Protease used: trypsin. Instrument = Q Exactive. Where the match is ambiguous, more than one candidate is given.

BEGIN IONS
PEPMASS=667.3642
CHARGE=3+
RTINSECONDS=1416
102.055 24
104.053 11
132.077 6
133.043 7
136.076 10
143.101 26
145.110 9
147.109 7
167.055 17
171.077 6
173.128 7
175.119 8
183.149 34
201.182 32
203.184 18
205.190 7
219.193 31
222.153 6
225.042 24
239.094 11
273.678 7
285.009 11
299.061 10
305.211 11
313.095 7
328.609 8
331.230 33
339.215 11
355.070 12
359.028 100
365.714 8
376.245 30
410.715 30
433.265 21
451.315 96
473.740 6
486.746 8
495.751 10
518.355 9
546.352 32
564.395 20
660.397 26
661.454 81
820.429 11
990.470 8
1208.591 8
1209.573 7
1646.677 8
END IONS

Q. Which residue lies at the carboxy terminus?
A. Lysine, K.

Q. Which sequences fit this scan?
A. [iTRAQ8plex]-AGLNC[Carbamidomethyl]STEAMPIK[iTRAQ8plex]
Probability: 99%
Alternative assignments: none in contention

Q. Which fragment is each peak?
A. 451.315 is y1 | 564.395 is y2 | 661.454 is y3 | 331.230 is y3^2 | 376.245 is b1 | 433.265 is b2 | 546.352 is b3 | 660.397 is b4 | 820.429 is b5 | 1208.591 is b9 | 518.355 is a3 | 102.055 is immonium E | 104.053 is immonium M | 133.043 is immonium C(cam) | 305.211 is cleaved tag